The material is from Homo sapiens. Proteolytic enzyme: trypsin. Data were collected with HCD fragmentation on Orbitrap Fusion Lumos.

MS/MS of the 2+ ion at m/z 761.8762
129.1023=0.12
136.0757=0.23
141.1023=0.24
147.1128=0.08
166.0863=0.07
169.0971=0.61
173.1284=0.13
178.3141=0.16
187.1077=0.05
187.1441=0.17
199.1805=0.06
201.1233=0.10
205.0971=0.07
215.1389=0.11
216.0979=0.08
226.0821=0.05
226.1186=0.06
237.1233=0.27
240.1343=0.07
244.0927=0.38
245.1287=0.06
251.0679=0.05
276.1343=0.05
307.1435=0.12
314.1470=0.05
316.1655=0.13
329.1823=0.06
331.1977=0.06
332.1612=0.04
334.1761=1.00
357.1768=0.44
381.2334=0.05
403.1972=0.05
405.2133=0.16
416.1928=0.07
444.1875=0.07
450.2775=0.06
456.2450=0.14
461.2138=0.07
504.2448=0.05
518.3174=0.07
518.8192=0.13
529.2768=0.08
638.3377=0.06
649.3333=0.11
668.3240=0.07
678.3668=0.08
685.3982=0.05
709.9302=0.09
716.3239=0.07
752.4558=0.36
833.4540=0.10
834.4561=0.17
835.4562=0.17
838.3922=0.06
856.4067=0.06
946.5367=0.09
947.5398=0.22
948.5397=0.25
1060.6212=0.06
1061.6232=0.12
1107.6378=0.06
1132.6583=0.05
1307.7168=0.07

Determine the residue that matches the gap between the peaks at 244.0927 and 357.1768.
Observed difference: 113.0841. Matching residue: leucine or isoleucine (L/I). Residue mass: 113.0841.

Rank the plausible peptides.
NEIVTETSPFAPAF
Estimated confidence: 99%
Also possible: none in contention

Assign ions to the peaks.
y3 (334.1761), b3 (357.1768), b2 (244.0927), y2 (237.1233), y4 (405.2133), b4 (456.2450), y3-H2O (316.1655), y6 (649.3333), a2 (216.0979), int(APA) (240.1343), y1 (166.0863), b6-H2O (668.3240), b8-H2O (856.4067), a3 (329.1823), int(SPF-H2O) (314.1470), b2-H2O (226.0821), int(SPFA) (403.1972), int(SPF) (332.1612)

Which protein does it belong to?
Microtubule-associated protein 2 (MAP2, P11137), residues 331 to 344.